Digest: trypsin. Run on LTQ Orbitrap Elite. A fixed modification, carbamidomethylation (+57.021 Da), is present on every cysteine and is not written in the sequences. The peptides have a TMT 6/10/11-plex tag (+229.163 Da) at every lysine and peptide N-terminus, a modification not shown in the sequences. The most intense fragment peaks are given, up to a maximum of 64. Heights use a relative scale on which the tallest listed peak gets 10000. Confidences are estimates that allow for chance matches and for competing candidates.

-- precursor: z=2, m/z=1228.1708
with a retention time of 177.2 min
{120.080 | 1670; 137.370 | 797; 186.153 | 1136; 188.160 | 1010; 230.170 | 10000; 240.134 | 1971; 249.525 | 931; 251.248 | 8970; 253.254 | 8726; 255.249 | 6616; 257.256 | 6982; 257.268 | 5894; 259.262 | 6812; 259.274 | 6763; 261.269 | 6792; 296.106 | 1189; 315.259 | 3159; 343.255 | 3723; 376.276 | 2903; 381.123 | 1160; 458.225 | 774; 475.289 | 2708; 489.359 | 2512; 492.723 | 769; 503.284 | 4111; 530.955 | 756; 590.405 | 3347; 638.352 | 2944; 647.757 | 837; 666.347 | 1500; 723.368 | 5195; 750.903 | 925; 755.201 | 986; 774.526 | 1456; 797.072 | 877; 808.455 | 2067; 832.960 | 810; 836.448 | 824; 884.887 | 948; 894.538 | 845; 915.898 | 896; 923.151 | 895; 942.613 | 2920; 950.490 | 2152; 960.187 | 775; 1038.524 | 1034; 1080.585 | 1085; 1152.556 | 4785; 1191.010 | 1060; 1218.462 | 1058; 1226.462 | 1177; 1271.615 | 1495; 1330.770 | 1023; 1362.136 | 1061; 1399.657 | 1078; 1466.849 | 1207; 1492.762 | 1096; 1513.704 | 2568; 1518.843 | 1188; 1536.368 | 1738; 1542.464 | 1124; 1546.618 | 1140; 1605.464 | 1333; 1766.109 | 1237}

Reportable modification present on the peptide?
No reportable modification.

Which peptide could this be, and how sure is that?
1. LCYGLNSDFVDPAAITLK	almost certain, 99%

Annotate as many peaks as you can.
mz,ion
376.276,y1 +K
489.359,y2 +L
590.405,y3 +T
774.526,y5 +AI
942.613,y7 +PA
343.255,b1 +L
503.284,b2 +C
666.347,b3 +Y
723.368,b4 +G
836.448,b5 +L
950.490,b6 +N
1152.556,b8 +SD
1513.704,b11 +FVD
315.259,a1
475.289,a2
638.352,a3
808.455,a5
240.134,internal PAA
381.123,internal CYG
120.080,imm(F)
230.170,tag ion

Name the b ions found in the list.
b1, b2, b3, b4, b5, b6, b8 and b11.

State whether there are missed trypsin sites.
Missed sites: 0.

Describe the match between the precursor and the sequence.
Error in ppm: +1.5 (calculated m/z 1228.1690).